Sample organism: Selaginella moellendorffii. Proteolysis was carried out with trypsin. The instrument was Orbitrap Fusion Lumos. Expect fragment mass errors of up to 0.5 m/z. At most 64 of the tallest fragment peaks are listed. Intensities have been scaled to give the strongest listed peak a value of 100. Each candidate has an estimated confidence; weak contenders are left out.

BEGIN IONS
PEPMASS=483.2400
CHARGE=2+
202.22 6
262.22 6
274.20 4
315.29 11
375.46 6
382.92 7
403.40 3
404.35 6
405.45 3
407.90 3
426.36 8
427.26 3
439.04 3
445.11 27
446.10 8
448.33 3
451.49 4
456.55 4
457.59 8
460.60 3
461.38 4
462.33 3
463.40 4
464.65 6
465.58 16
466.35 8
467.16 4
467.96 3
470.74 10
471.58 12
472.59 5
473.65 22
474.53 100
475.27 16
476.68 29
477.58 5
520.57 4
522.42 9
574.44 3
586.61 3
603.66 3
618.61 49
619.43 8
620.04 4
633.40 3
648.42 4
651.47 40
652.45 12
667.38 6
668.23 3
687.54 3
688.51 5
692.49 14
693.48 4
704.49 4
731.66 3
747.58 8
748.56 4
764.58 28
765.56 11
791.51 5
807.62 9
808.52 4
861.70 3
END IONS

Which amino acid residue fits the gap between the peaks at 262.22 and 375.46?
The observed gap, 113.24, agrees with the residue mass of leucine or isoleucine (L/I), 113.08.

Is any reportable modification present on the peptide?
Yes. Mods: oxidation on M5.

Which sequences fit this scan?
NSLEM(+15.99)ISR
Estimated probability: 0.99

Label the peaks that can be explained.
ion	m/z
b2	202.22
y2	262.22
b3	315.29
y3	375.46
b4-H2O or y7²⁺	426.36
precursor-H2O²⁺	474.53
y4	522.42
b5-NH3	574.44
y5-H2O	633.40
y5	651.47
y5 iso1	652.45
b6	704.49
y6	764.58
y6 iso1	765.56
b7	791.51

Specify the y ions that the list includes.
y2, y3, y4, y5 and y6.

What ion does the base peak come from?
m/z 474.53, ion precursor-H2O²⁺, the whole peptide after loss of water.

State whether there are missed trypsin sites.
No.

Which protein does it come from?
Carboxypeptidase (SCPLd1-2, D8QPP9), residues 476 to 483; the same sequence is also encoded elsewhere (other genes: 1).